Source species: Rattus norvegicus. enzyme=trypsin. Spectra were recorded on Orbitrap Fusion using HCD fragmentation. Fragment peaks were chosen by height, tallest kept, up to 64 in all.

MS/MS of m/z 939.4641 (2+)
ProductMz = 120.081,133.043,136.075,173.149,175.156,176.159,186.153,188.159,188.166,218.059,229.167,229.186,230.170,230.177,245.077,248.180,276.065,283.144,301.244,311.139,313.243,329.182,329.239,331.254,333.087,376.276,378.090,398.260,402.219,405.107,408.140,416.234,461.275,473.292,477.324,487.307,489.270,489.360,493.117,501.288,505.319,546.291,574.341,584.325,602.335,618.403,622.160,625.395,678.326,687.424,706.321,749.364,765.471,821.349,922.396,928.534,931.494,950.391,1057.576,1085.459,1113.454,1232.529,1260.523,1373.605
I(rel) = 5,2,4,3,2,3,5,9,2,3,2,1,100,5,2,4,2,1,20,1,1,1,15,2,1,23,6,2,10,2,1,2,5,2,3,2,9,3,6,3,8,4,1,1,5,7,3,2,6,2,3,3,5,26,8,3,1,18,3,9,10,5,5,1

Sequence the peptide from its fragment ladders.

The uncharged mass of the precursor at m/z 939.4641 (2+) is 1876.914 Da.

From a start of water plus a proton (19.018), the y ions read from the C-terminal end:
y1 376.276: +357.258 = K(+229.16)
y2 505.319: +129.043 = E
y3 618.403: +113.084 = L/I
y4 765.471: +147.068 = F
y5 928.534: +163.063 = Y
y6 1057.576: +129.042 = E
Gap from the last y ion to MH+: 820.34 = an unassigned stretch

b series, reading in from the N-terminus, initial value a proton (1.007):
b1 329.239: +328.232 = V with the terminal +229.16
b2 489.270: +160.031 = C(+57.02)
b3 546.291: +57.021 = G
b4 706.321: +160.030 = C(+57.02)
b5 821.349: +115.028 = D
b6 950.391: +129.042 = E
b7 1113.454: +163.063 = Y
b8 1260.523: +147.069 = F
b9 1373.605: +113.082 = L/I
Final b -> MH+ less water: 486.31 = maybe E + K(+229.16); order not shown

Record: peptide [TMT6plex]-VC[Carbamidomethyl]GC[Carbamidomethyl]DEYFLEK[TMT6plex], matched; mass 1876.911 Da, calculated. Note that the steps do not separate L from I.

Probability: 99%
Interpreted peaks: 376.28 [y1]; 505.32 [y2]; 618.40 [y3]; 765.47 [y4]; 928.53 [y5]; 1057.58 [y6]; 329.24 [b1]; 489.27 [b2]; 546.29 [b3]; 706.32 [b4]; 821.35 [b5]; 950.39 [b6]; 1113.45 [b7]; 1260.52 [b8]; 1373.61 [b9]; 487.31 [y2-H2O]; 301.24 [a1]; 461.28 [a2]; 678.33 [a4]; 922.40 [a6]; 1085.46 [a7]; 1232.53 [a8]; 218.06 [int(C[Carbamidomethyl]G)]; 245.08 [int(DE)]; 276.07 [int(C[Carbamidomethyl]D)]; 283.14 [int(YF-CO)]; 311.14 [int(YF)]; 333.09 [int(GC[Carbamidomethyl]D)]; 378.09 [int(C[Carbamidomethyl]GC[Carbamidomethyl])]; 405.11 [int(C[Carbamidomethyl]DE)]; 408.14 [int(DEY)]; 493.12 [int(C[Carbamidomethyl]GC[Carbamidomethyl]D)]; 120.08 [immonium F]; 133.04 [immonium C(cam)]; 136.08 [immonium Y]; 230.17 [tag ion]